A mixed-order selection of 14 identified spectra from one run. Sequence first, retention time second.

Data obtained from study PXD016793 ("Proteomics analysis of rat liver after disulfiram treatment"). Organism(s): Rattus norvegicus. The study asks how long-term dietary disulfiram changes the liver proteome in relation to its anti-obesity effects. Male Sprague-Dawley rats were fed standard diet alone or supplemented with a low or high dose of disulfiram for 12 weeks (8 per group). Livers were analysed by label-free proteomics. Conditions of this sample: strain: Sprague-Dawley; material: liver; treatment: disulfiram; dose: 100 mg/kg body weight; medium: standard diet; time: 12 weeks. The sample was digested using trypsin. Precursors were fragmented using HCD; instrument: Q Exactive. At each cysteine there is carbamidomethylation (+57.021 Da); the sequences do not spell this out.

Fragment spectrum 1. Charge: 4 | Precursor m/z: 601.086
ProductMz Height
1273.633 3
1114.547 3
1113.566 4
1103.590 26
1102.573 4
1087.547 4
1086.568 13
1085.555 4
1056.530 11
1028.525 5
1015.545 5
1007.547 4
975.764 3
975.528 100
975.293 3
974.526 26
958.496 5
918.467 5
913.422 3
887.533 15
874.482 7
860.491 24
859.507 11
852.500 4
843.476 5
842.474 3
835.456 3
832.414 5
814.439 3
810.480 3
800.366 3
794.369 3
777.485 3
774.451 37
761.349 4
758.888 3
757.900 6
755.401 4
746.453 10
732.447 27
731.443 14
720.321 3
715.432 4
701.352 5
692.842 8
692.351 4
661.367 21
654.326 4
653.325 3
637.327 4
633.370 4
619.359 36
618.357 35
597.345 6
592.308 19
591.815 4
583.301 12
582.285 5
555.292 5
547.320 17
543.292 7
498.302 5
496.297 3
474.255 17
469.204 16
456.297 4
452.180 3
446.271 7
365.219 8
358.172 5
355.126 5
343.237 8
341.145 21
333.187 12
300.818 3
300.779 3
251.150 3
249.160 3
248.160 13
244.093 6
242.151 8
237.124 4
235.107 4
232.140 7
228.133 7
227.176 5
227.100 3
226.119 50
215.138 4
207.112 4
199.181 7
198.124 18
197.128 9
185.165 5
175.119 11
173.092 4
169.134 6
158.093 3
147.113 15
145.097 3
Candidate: LRDLYLILQEEYHLKPETK [99%]
Fragment matches:
147.113 → y1
248.160 → y2
474.255 → y4
498.302 → b4
543.292 → y13+++
633.370 → a5
637.327 → y10++
661.367 → b5
692.351 → y11-H2O++
692.842 → y11-NH3++
701.352 → y11++
715.432 → y6
746.453 → a6
757.900 → y12++
774.451 → b6
814.439 → y13++
835.456 → y7-NH3
852.500 → y7
887.533 → b7
1015.545 → y8
1273.633 → y10
tR = 112.1 min

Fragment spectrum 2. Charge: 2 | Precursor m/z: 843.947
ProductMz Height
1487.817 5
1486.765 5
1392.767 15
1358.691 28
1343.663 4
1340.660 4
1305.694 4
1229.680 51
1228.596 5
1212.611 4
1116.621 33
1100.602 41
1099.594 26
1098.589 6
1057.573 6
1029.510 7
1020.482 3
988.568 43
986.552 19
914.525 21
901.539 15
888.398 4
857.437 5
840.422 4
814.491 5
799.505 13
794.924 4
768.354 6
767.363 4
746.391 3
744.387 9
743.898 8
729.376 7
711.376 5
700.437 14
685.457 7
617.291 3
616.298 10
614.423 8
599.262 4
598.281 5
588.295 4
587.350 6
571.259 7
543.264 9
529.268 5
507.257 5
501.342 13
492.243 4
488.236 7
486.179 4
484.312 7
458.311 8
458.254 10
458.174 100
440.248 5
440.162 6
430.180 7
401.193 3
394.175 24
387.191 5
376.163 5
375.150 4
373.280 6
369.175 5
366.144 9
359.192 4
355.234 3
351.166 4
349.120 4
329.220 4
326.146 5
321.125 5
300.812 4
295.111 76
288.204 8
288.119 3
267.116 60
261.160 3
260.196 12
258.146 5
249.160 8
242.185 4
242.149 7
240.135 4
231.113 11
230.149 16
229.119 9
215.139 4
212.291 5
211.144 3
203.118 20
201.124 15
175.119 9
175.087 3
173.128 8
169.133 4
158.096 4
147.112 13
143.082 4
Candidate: M(ox)FYIQSSEALQILK [99%]
Fragment matches:
147.112 → y1
231.113 → b2-CH4SO
242.149 → IQ internal
242.185 → y2-H2O
260.196 → y2
267.116 → a2
288.119 → SEA internal
295.111 → b2
355.234 → LQI internal
373.280 → y3
375.150 → SSEA internal
394.175 → b3-CH4SO
430.180 → a3
440.162 → b3-H2O
458.174 → b3
484.312 → y4-NH3
492.243 → YIQS internal
501.342 → y4
507.257 → b4-CH4SO
543.264 → a4
571.259 → b4
614.423 → y5
685.457 → y6
814.491 → y7
901.539 → y8
988.568 → y9
1099.594 → y10-NH3
1116.621 → y10
1392.767 → y12
Another precursor seems to contribute: VTKEEWDVIEGLIR [z=2] - y1 175.119, b2 201.124, y2 288.204, b3 329.220, y5 587.350, y6 700.437, y7 799.505, y8 914.525, y9 1100.602, y11 1358.691
tR = 127.7 min

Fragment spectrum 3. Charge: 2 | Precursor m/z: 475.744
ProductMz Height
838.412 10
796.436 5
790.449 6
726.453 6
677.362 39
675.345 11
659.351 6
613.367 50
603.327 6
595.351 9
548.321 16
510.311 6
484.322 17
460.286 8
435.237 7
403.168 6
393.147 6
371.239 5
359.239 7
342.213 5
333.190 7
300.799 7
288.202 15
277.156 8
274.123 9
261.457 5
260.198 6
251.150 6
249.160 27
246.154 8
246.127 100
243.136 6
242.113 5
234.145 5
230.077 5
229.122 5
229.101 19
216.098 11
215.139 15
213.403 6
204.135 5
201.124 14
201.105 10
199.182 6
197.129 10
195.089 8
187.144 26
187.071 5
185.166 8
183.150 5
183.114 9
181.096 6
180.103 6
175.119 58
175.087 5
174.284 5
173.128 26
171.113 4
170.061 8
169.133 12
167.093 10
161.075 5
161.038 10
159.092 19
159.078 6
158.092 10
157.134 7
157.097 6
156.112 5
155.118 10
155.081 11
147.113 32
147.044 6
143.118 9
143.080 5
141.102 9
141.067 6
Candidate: CLELM(ox)LR [99%]
Fragment matches:
158.092 → y1-NH3
175.119 → y1
246.127 → a2
274.123 → b2
288.202 → y2
371.239 → y3-CH4SO
403.168 → b3
435.237 → y3
484.322 → y4-CH4SO
548.321 → y4
613.367 → y5-CH4SO
659.351 → y5-H2O
677.362 → y5
726.453 → y6-CH4SO
790.449 → y6
tR = 82.8 min

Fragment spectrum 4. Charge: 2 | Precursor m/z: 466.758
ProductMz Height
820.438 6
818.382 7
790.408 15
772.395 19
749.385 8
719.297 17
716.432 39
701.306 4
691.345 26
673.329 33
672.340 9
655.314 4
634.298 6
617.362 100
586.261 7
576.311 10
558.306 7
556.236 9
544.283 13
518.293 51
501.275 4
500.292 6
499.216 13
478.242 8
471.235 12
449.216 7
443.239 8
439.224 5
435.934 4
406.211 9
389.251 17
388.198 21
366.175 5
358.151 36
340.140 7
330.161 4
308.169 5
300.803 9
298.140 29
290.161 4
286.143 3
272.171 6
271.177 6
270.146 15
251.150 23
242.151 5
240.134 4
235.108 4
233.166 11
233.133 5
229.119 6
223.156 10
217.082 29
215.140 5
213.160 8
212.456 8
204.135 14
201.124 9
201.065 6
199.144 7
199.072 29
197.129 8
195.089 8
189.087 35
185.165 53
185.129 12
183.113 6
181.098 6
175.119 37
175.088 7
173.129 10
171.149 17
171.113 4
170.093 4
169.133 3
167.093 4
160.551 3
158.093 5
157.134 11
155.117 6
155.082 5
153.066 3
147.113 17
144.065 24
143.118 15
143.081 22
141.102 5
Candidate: DTVVETIR [99%]
Fragment matches:
158.093 → y1-NH3
175.119 → y1
189.087 → a2
199.072 → b2-H2O
217.082 → b2
271.177 → y2-NH3
298.140 → b3-H2O
389.251 → y3
518.293 → y4
617.362 → y5
716.432 → y6
tR = 56.5 min

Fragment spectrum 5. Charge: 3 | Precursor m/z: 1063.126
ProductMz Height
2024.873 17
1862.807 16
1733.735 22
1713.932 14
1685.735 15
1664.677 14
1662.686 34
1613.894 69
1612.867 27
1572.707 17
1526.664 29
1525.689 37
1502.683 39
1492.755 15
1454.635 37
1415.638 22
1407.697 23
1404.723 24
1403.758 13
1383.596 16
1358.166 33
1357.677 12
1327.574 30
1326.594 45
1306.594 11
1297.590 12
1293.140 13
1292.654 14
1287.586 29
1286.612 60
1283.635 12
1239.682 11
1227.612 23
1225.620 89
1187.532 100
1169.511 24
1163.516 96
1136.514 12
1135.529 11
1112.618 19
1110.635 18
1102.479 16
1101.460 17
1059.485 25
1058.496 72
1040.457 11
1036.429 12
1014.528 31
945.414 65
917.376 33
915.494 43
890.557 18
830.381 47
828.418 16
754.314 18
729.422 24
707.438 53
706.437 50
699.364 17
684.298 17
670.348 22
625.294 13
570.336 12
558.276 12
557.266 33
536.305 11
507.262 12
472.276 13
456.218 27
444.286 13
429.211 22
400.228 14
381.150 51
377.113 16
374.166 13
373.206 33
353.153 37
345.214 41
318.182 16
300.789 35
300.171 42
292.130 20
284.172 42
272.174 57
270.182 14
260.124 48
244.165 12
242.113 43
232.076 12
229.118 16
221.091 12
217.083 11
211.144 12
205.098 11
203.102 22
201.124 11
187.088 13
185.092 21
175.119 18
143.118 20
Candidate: GEGHPFEYFVYGAACSEVEIDCLTGDHK [99%]
Fragment matches:
284.172 → y2
292.130 → YGA internal
353.153 → a4
377.113 → CSE internal
381.150 → b4
456.218 → y4
557.266 → y5
670.348 → y6
684.298 → PFEYF internal
754.314 → b7
830.381 → y7
917.376 → b8
945.414 → y8
1058.496 → y9
1163.516 → b10
1169.511 → y10-H2O
1187.532 → y10
1286.612 → y11
1326.594 → b11
1383.596 → b12
1415.638 → y12
1454.635 → b13
1502.683 → y13
1525.689 → b14
1662.686 → y14
1685.735 → b15
1733.735 → y15
2024.873 → y18
Another precursor seems to contribute: TTGIVMDSGDGVTHTVPIYEGYALPHAILR [z=3] - y1 175.119, b2 203.102, b3 260.124, b4 373.206, b5 472.276, y6 706.437, y8 890.557, y10 1110.635, y11 1239.682
tR = 131.3 min

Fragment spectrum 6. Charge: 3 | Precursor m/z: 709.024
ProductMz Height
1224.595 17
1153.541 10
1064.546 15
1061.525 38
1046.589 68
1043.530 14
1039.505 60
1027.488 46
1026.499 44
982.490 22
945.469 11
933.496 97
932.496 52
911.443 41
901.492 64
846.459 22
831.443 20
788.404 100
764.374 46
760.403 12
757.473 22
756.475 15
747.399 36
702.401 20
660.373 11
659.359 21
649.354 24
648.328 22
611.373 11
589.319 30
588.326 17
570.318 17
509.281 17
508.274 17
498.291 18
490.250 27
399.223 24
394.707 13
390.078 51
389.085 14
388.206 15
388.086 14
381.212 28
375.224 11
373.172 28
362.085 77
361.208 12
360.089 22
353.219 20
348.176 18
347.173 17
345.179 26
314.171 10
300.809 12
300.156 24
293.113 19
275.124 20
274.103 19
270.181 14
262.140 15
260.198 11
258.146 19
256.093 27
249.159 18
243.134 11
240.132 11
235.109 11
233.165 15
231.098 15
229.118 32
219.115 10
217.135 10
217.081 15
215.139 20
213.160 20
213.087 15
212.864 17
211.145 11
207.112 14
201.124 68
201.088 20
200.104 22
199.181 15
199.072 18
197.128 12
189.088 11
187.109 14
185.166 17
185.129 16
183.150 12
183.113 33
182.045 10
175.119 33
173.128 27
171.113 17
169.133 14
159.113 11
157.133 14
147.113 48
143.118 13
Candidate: EVAVVLMDTQGAFDSQSTVK [99%]
Fragment matches:
147.113 → y1
201.124 → a2
229.118 → b2
300.156 → b3
381.212 → b4-H2O
399.223 → b4
498.291 → b5
611.373 → b6
649.354 → y6
764.374 → y7
911.443 → y8
982.490 → y9
1039.505 → y10
Another precursor seems to contribute: DTGVISVVTSGLDR [z=2] - y1 175.119, b2 217.081, b3 274.103, b4 373.172, y6 648.328, y7 747.399, y9 933.496, y10 1046.589
tR = 116.5 min

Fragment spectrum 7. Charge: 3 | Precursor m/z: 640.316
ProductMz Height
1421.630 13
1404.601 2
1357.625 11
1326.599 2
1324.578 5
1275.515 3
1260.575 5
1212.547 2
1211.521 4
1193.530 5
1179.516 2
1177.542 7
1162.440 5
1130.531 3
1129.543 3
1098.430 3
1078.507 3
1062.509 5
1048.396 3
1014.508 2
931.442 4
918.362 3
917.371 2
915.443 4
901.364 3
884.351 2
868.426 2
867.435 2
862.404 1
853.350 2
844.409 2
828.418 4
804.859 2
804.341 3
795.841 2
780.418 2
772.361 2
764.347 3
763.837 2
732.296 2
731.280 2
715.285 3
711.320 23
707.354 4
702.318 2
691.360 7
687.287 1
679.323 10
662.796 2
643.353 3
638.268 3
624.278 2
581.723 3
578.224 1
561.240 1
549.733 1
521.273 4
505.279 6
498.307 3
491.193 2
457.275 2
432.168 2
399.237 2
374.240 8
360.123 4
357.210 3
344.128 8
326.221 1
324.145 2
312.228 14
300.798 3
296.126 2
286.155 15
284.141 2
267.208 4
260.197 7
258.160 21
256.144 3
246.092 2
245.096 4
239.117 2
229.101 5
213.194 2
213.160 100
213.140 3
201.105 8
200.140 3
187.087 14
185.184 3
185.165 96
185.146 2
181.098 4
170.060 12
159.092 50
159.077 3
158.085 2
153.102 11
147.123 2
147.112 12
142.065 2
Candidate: VLVWPM(ox)DFSHWMNIK [85%]; VLVWPMDFSHWM(ox)NIK [15%]
The site of the modification is ambiguous.
Fragment matches, taking the likeliest candidate:
147.112 → y1
159.092 → W immonium
185.165 → a2
213.160 → b2
245.096 → PM(ox) internal
246.092 → MN internal
256.144 → WP-CO internal
258.160 → VW-CO internal
260.197 → y2
284.141 → WP internal
286.155 → VW internal
312.228 → b3
324.145 → HW internal
357.210 → y3-NH3
360.123 → PM(ox)D internal
374.240 → y3
399.237 → LVW internal
432.168 → WMN internal
498.307 → b4
505.279 → y4
662.796 → y10++
679.323 → y11-CH4SO++
691.360 → y5
702.318 → y11-H2O++
711.320 → y11++
731.280 → PM(ox)DFSH internal
764.347 → b12-H2O++
795.841 → y12-NH3++
828.418 → y6
915.443 → y7
1062.509 → y8
1177.542 → y9
1260.575 → y10-CH4SO
1324.578 → y10
1357.625 → y11-CH4SO
1404.601 → y11-NH3
1421.630 → y11
tR = 134.9 min

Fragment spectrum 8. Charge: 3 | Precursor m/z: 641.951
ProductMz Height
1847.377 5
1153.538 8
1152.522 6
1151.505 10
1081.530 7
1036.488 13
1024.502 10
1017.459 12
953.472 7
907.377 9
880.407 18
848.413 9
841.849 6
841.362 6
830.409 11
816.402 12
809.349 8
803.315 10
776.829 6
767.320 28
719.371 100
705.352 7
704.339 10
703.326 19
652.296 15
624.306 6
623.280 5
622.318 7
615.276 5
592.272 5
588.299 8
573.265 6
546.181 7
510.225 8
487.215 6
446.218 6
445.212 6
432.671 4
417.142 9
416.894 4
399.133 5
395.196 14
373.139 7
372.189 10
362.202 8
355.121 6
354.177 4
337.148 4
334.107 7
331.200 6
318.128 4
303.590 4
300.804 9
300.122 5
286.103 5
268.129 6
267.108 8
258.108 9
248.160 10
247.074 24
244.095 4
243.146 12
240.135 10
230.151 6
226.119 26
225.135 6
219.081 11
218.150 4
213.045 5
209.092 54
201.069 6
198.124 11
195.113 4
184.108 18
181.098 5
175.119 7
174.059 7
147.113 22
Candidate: NKEDQYEHLDAADM(ox)TK [99%]
Fragment matches:
147.113 → y1
225.135 → b2-H2O
226.119 → b2-NH3
230.151 → y2-H2O
243.146 → b2
248.160 → y2
258.108 → DAA internal
331.200 → y3-CH4SO
354.177 → b3-H2O
372.189 → b3
395.196 → y3
487.215 → b4
510.225 → y4
588.299 → y6-CH4SO
615.276 → b5
652.296 → y6
703.326 → y7-CH4SO
767.320 → y7
776.829 → y13++
809.349 → y14-CH4SO++
841.362 → y14++
880.407 → y8
907.377 → b7
953.472 → y9-CH4SO
1017.459 → y9
Another precursor seems to contribute: MDSTEPPYSQK [z=2] - b2 247.074, b3 334.107, y3 362.202, y5 622.318, y6 719.371, y7 848.413, y9 1036.488
tR = 41.8 min

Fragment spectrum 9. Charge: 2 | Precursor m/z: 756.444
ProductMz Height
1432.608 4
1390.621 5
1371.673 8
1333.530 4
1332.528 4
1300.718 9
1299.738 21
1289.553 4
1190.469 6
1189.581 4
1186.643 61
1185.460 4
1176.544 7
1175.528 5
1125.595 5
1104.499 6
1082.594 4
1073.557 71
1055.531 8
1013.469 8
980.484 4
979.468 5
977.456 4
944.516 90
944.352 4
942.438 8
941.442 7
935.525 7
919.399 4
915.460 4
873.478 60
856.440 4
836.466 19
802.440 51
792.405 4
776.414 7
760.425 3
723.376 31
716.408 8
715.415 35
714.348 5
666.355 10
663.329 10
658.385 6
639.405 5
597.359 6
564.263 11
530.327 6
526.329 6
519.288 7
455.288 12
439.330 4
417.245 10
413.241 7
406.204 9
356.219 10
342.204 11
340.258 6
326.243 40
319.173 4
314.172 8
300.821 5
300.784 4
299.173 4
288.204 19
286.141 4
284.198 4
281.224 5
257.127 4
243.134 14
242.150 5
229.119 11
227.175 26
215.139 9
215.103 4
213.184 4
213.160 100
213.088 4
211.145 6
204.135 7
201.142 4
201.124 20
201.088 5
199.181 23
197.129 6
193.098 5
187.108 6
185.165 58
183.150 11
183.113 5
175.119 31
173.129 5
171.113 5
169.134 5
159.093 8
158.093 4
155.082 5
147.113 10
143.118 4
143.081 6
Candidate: VLILEAASGQIELR [99%]
Fragment matches:
143.081 → AA internal
158.093 → y1-NH3
175.119 → y1
185.165 → a2
199.181 → LI-CO internal
213.160 → b2
215.139 → LE-CO internal
227.175 → LI internal
242.150 → QI internal
243.134 → LE internal
288.204 → y2
299.173 → GQI internal
314.172 → LEA internal
326.243 → b3
340.258 → LIL internal
356.219 → ILE internal
417.245 → y3
439.330 → b4
530.327 → y4
639.405 → b6
658.385 → y5
715.415 → y6
802.440 → y7
873.478 → y8
944.516 → y9
1073.557 → y10
1186.643 → y11
1299.738 → y12
Another precursor seems to contribute: AEFEVHEVYAVDVLVSSGEGK [z=3] - y1 147.113, b2 201.088, y2 204.135, y6 564.263, y7 663.329, y8 776.414, b8 941.442, b9 1104.499
tR = 123.2 min

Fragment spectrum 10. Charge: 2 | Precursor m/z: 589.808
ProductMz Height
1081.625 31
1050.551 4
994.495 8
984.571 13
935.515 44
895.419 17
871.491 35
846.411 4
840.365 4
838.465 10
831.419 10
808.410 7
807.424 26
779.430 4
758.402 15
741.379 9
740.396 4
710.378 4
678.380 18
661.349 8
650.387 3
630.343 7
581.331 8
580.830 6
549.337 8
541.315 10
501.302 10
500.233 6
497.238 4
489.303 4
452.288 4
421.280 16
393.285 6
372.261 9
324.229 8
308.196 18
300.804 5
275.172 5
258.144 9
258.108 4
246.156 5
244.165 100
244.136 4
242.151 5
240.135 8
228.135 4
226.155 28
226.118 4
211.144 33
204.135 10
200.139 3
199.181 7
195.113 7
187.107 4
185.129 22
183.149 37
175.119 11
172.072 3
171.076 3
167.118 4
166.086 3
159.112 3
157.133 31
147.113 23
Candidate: AIVSM(ox)GDTLAGK [99%]
Fragment matches:
147.113 → y1
157.133 → a2
167.118 → b2-H2O
185.129 → b2
187.107 → y2-NH3
204.135 → y2
258.144 → y3-NH3
275.172 → y3
489.303 → y5
661.349 → y7
831.419 → y9-CH4SO
895.419 → y9
994.495 → y10
tR = 56.1 min

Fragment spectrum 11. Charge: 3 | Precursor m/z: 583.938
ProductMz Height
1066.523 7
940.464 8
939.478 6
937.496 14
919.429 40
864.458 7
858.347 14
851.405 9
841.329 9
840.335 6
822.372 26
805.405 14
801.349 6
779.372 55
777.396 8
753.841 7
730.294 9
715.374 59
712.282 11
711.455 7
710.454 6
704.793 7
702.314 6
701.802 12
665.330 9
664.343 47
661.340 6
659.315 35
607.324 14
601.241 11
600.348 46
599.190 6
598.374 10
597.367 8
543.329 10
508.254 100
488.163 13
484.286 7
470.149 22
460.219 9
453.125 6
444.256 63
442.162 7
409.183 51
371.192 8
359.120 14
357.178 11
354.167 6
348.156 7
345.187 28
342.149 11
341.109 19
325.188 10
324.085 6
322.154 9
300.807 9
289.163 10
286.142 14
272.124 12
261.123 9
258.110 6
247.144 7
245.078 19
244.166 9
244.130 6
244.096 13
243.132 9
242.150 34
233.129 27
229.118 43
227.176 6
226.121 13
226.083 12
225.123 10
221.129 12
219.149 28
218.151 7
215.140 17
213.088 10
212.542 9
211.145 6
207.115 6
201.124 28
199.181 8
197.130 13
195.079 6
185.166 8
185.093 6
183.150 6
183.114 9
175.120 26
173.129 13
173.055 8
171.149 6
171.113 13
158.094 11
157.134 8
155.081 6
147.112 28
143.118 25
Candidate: ENDEIEAGIDGVVSM(ox)R [99%]
Fragment matches:
158.094 → y1-NH3
175.120 → y1
226.083 → b2-H2O
242.150 → AGI internal
244.096 → b2
258.110 → EAG internal
272.124 → DGV internal
286.142 → GID internal
322.154 → y2
341.109 → b3-H2O
345.187 → y3-CH4SO
357.178 → AGID internal
359.120 → b3
371.192 → IEAG internal
409.183 → y3
444.256 → y4-CH4SO
470.149 → b4-H2O
488.163 → b4
508.254 → y4
600.348 → y6-CH4SO
601.241 → b5
607.324 → y5
664.343 → y6
712.282 → b6-H2O
715.374 → y7-CH4SO
730.294 → b6
779.372 → y7
840.335 → b8-H2O
841.329 → b8-NH3
858.347 → b8
tR = 96.9 min

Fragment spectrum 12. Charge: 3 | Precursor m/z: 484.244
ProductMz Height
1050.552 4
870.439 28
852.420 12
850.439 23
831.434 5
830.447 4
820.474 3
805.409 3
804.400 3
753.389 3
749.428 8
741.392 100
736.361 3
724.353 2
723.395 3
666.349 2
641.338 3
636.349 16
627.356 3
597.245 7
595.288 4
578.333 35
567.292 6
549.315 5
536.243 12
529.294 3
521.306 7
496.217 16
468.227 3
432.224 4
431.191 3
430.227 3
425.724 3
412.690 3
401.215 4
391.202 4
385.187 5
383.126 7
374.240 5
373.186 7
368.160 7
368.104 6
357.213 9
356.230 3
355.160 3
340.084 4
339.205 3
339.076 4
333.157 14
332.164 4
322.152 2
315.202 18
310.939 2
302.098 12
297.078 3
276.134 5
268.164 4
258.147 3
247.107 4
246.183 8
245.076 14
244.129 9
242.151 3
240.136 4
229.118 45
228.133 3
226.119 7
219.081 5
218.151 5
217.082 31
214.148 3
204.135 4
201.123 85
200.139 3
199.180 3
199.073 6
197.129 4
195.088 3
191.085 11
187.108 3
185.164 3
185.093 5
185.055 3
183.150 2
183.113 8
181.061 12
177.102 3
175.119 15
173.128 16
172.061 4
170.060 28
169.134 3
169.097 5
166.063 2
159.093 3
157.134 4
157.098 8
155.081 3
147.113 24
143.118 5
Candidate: DEGVSLPSHVDPAK [99%]
Fragment matches:
147.113 → y1
200.139 → y2-H2O
201.123 → y2-NH3
217.082 → a2
218.151 → y2
226.119 → GVS-H2O internal
244.129 → GVS internal
245.076 → b2
302.098 → b3
315.202 → y3
322.152 → PSH internal
357.213 → GVSL internal
425.724 → y8++
430.227 → y4
529.294 → y5
536.243 → PSHVD internal
666.349 → y6
736.361 → y7-NH3
753.389 → y7
850.439 → y8
1050.552 → y10
tR = 68.7 min

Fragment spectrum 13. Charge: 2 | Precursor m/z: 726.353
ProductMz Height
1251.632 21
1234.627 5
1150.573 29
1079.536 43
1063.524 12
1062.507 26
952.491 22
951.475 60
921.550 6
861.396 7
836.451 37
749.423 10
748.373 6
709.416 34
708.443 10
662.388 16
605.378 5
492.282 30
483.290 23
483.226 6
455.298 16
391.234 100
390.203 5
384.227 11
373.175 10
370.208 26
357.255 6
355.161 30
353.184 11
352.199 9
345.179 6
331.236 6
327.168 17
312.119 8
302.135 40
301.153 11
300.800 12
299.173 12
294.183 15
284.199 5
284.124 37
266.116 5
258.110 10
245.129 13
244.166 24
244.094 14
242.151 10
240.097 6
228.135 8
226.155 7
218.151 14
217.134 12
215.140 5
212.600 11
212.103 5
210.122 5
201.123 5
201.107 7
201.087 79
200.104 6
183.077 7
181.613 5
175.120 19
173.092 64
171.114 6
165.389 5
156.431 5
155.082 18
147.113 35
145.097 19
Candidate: AETAQDSSGLTPFK [99%]
Fragment matches:
147.113 → y1
171.114 → GL internal
173.092 → a2
183.077 → b2-H2O
200.104 → AQ internal
201.087 → b2
215.140 → LT internal
217.134 → PF-CO internal
244.094 → QD internal
245.129 → PF internal
284.124 → b3-H2O
294.183 → y2
301.153 → TAQ internal
302.135 → b3
345.179 → a4
355.161 → b4-H2O
373.175 → b4
391.234 → y3
483.226 → b5-H2O
492.282 → y4
662.388 → y6
749.423 → y7
836.451 → y8
951.475 → y9
1062.507 → y10-NH3
1079.536 → y10
1150.573 → y11
1251.632 → y12
tR = 71.3 min

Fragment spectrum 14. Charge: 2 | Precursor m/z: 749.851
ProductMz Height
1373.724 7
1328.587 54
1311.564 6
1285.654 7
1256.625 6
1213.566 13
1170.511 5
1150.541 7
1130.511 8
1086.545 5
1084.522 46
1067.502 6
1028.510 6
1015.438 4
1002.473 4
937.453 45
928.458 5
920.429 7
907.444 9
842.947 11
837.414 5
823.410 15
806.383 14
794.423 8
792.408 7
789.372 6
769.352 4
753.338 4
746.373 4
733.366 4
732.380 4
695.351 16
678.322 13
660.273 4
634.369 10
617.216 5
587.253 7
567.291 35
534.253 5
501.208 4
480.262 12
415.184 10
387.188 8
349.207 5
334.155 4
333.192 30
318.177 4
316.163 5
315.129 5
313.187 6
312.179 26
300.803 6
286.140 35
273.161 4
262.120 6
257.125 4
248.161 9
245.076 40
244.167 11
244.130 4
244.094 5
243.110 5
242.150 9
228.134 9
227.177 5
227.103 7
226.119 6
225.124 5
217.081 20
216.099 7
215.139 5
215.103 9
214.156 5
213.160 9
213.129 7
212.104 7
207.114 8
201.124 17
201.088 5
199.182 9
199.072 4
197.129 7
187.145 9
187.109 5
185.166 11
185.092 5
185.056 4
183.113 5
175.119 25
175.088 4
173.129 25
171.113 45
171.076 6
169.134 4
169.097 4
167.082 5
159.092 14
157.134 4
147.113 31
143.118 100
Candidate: AVDEFNQQSFWK [99%]
Fragment matches:
143.118 → a2
147.113 → y1
159.092 → W immonium
171.113 → b2
187.109 → VD-CO internal
215.103 → VD internal
216.099 → QS internal
217.081 → DE-CO internal
243.110 → NQ internal
245.076 → DE internal
257.125 → QQ internal
262.120 → FN internal
286.140 → b3
316.163 → y2-NH3
333.192 → y2
334.155 → FW internal
387.188 → a4
415.184 → b4
480.262 → y3
534.253 → y8-NH3++
567.291 → y4
678.322 → y5-NH3
695.351 → y5
806.383 → y6-NH3
823.410 → y6
920.429 → y7-NH3
937.453 → y7
1067.502 → y8-NH3
1084.522 → y8
1213.566 → y9
1311.564 → y10-NH3
1328.587 → y10
tR = 96.9 min